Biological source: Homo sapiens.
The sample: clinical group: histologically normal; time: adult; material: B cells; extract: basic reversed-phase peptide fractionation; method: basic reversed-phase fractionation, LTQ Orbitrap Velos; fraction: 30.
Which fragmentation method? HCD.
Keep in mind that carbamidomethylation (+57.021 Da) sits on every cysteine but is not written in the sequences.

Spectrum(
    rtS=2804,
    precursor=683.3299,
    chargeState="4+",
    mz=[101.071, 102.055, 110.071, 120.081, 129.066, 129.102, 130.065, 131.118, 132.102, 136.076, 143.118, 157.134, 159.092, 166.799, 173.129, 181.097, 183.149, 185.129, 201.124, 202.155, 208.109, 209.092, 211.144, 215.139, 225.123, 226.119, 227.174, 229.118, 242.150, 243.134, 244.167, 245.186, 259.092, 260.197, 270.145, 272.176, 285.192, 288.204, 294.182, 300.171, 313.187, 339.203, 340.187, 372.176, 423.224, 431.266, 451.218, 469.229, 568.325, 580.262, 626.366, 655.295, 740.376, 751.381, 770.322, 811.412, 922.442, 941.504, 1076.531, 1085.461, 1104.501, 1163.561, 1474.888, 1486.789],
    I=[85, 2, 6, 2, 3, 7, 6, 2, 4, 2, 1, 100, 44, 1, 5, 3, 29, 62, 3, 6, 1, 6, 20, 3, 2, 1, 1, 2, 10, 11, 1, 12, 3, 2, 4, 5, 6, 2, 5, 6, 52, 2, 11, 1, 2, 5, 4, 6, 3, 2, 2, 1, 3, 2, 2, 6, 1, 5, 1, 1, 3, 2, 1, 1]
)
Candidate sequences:
1. ALQPLEEGEDEEKVSHQAGDHWLI - fairly confident, 90%
PTMs: none
Calculated mass: 2729.2933 Da
Error: -1.0 ppm
Intensity explained: 86%
Bond coverage: 11 of 23
Species: Homo sapiens
Measured neutral mass: 2729.290 Da
Residues whose order the peaks leave open: A1-L2, P4-L5, E6-V14, H16-Q17, G19-D20
Marked peaks:
immonium Q: 101.071
immonium E: 102.055
immonium H: 110.071
internal AG: 129.066
y1: 132.102
a2: 157.134
immonium W: 159.092
internal PL-CO: 183.149
b2: 185.129
internal PL: 211.144
internal LE-CO: 215.139
internal LE-H2O: 225.123
internal QP: 226.119
y2-H2O: 227.174
internal LQ: 242.150
internal LE: 243.134
y2: 245.186
internal EE: 259.092
internal WL-CO: 272.176
a3: 285.192
internal WL: 300.171
b3: 313.187
internal LQP: 339.203
internal PLE: 340.187
internal LEE: 372.176
y3: 431.266
internal PLEE: 469.229
y4: 568.325
internal PLEEGE: 655.295
y6: 740.376
y13-H2O 2+: 751.381
y7: 811.412
y8-NH3: 922.442
y9: 1076.531
y19 2+: 1104.501
y10: 1163.561